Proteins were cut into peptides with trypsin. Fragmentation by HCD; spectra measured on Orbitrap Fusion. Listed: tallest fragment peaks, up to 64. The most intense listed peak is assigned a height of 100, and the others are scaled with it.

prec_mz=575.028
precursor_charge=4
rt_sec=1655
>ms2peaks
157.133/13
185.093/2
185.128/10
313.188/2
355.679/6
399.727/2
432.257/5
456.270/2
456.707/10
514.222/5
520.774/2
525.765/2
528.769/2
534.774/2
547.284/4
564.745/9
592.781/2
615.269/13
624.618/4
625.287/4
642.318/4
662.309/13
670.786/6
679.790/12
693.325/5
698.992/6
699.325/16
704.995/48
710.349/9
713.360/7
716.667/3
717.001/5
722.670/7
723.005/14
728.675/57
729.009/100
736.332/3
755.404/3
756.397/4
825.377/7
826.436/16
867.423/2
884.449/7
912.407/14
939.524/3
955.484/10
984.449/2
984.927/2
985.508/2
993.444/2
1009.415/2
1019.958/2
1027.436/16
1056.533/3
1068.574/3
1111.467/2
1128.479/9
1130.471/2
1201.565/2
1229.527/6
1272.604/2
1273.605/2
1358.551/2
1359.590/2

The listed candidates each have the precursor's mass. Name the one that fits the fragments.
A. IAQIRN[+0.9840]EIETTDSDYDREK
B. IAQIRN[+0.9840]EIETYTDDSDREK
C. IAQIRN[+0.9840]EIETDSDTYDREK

Answer: A
Matched b and y ions by option: 24 for A, 18 for B and 20 for C.

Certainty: fairly confident
Other candidates: IAQ[+0.9840]IRNEIETTDSDYDREK [doubtful]
Explained peaks, assuming the first: 157.133 is a2+ | 185.128 is b2+ | 313.188 is b3+ | 355.679 is y5++ | 432.257 is y3+ | 456.707 is y7++ | 514.222 is y8++ | 547.284 is y4+ | 564.745 is y9++ | 615.269 is y10++ | 624.618 is y15+++ | 662.309 is y16+++ | 670.786 is y11-H2O++ | 679.790 is y11++ | 693.325 is y5-NH3+ | 704.995 is y17+++ | 710.349 is y5+ | 728.675 is y18+++ | 729.009 is y18+++ iso1 | 736.332 is y12++ | 825.377 is y6+ | 826.436 is b7+ | 912.407 is y7+ | 939.524 is b8+ | 984.449 is y16-NH3++ | 1009.415 is y8-H2O+ | 1027.436 is y8+ | 1068.574 is b9+ | 1128.479 is y9+ | 1229.527 is y10+